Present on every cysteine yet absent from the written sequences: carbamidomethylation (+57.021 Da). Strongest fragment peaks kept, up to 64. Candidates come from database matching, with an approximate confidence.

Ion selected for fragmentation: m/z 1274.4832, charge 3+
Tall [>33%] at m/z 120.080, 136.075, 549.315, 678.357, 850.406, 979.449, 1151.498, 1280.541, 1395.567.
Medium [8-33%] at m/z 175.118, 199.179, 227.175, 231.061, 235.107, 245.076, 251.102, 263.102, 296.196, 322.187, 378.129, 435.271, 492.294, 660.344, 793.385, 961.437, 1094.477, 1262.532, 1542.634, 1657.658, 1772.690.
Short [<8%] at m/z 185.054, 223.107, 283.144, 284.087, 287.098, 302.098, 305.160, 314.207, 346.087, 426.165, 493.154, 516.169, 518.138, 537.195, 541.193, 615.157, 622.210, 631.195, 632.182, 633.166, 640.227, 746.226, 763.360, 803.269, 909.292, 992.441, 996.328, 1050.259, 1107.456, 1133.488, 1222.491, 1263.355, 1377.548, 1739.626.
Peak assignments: y11 at 1151.498 | y8 at 850.406 | y6 at 678.357 | y9 at 979.449 | y13 at 1395.567 | y5 at 549.315 | y12 at 1280.541 | Imm-F at 120.080 | Imm-Y at 136.075 | y2 at 322.187 | internal FDD at 378.129 | y10 at 1094.477 | y1 at 175.118 | y12-H2O at 1262.532 | y9-H2O at 961.437 | internal FD at 263.102 | y7 at 793.385 | y14 at 1542.634 | y4 at 492.294 | internal FD-CO at 235.107 | a2 at 199.179 | internal DE at 245.076 | b2 at 227.175 | b3-H2O at 296.196 | internal DD at 231.061 | y3 at 435.271 | y15 at 1657.658 | internal SY at 251.102 | y6-H2O at 660.344 | y16 at 1772.690 | b3 at 314.207 | internal DDFD at 493.154 | y11-H2O at 1133.488 | y13-H2O at 1377.548 | internal DDD at 346.087 | internal DEG at 302.098 | b13 at 1222.491 | b8 at 763.360 | internal DDYF at 541.193 | y2-NH3 at 305.160 | b11 at 992.441 | internal DYF at 426.165 | internal DEG-H2O at 284.087 | b12 at 1107.456 | internal GGGD at 287.098 | b18 at 1739.626 | internal SY-CO at 223.107
Rank 1: IISYGGGDGGDDDGDDDDYFDDFDEGDEGDEGGLFR, high, 99%
Modified residues: none; Calculated monoisotopic mass: 3820.4205 Da; Mass error: +1.9 ppm; Explained intensity: 91%; Cleavages seen: 23 of 35; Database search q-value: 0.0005; From protein: Protein RETICULATA-RELATED 1, chloroplastic (KIW84_056920, A0A9D5ALS9); Residues: 129-164

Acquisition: The biological material was derived from Lathyrus oleraceus. Recorded for this sample: material: chloroplast membrane fraction; extract: sucrose gradient membrane fraction, in-gel tryptic digest. For digestion, trypsin was used. Spectra were acquired on Orbitrap Eclipse.